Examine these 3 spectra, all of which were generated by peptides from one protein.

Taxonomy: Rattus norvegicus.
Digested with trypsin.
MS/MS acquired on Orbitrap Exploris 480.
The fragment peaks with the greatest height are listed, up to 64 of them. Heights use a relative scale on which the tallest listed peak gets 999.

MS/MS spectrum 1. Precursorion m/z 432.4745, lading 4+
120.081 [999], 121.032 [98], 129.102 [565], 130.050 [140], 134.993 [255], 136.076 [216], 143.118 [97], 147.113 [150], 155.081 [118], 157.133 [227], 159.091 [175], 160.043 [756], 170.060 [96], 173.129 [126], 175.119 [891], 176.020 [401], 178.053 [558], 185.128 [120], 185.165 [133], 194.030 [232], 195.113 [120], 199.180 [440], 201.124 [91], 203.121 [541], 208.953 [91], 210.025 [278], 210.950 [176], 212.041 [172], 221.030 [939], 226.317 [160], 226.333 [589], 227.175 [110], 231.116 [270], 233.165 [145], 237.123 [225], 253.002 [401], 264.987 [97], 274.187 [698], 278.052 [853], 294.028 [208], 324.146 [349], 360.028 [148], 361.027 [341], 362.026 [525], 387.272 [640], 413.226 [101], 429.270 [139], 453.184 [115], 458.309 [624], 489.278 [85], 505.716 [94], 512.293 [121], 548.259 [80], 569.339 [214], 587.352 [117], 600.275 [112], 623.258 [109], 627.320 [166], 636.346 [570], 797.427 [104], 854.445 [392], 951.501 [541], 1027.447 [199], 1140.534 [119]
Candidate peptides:
  WHESTKEELEALVR: secure
Fragment assignments: 175.119 y1 | 274.187 y2 | 387.272 y3 | 458.309 y4 | 324.146 b2 | 569.339 y5-H2O | 1027.447 b8 | 159.091 imm W | 1140.534 b9 | 587.352 y5 | 453.184 b3 | 623.258 b5-H2O | 505.716 b8-NH3(2+)

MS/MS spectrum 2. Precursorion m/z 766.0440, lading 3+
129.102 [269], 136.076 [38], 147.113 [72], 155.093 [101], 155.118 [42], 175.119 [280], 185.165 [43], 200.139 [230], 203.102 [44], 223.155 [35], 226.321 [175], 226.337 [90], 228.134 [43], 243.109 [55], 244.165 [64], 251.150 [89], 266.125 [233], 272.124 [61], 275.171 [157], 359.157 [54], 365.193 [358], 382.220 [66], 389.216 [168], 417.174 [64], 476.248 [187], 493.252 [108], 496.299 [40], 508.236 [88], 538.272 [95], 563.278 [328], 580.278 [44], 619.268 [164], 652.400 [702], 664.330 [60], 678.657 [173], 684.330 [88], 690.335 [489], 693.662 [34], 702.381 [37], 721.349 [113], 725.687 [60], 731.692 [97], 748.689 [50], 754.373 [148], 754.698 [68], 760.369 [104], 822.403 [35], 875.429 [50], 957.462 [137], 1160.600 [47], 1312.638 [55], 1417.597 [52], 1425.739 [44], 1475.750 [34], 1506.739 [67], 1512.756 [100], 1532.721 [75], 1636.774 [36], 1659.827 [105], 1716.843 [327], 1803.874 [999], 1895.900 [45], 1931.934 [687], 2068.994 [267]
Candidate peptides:
  NLHQSGFSLSGSQADDHIARR: secure
Fragment assignments: 1803.874 y17 | 652.400 y5 | 1931.934 y18 | 690.335 y19(3+) | 365.193 b3 | 1716.843 y16 | 175.119 y1 | 2068.994 y19 | 266.125 int HQ | 200.139 a2 | 957.462 y18-H2O(2+) | 493.252 b4 | 1659.827 y15 | 760.369 prec-NH3(3+) | 1512.756 y14 | 251.150 int LH | 1312.638 y12 | 228.134 b2 | 223.155 int LH-CO

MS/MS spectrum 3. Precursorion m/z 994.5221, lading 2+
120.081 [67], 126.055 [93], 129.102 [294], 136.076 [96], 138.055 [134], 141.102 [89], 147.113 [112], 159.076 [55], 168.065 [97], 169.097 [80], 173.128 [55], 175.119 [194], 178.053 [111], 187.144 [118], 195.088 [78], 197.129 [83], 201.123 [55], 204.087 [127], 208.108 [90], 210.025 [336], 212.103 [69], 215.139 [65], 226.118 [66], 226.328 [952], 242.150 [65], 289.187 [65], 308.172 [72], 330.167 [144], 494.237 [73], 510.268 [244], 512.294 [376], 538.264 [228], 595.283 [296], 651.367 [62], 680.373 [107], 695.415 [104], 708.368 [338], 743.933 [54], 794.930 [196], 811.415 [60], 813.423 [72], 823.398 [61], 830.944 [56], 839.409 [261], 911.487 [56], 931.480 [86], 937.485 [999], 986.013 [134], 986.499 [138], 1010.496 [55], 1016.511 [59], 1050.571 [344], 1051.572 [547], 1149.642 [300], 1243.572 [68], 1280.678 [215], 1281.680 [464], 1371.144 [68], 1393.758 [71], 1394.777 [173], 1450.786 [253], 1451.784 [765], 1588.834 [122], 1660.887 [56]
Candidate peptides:
  TIDAHGLMVLPGGVDVHTR: secure
Fragment assignments: 937.485 y9 | 512.294 y4 | 1050.571 y10 | 708.368 b7 | 1149.642 y11 | 595.283 b6 | 839.409 b8 | 1450.786 y14 | 510.268 a5 | 538.264 b5 | 1280.678 y12 | 175.119 y1 | 330.167 b3 | 986.013 prec-NH3(2+) | 187.144 a2 | 680.373 a7 | 197.129 b2-H2O | 195.088 int HG | 308.172 int HGL | 1393.758 y13 | 212.103 int PGG | 215.139 b2 | 811.415 a8

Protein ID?
Dihydropyrimidinase-related protein 4 (Dpysl4, Q62951).

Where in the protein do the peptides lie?
TIDAHGLMVLPGGVDVHTR (49-67), WHESTKEELEALVR (136-149), NLHQSGFSLSGSQADDHIARR (525-545).

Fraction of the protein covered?
Coverage: 54 of 564 residues, 10%.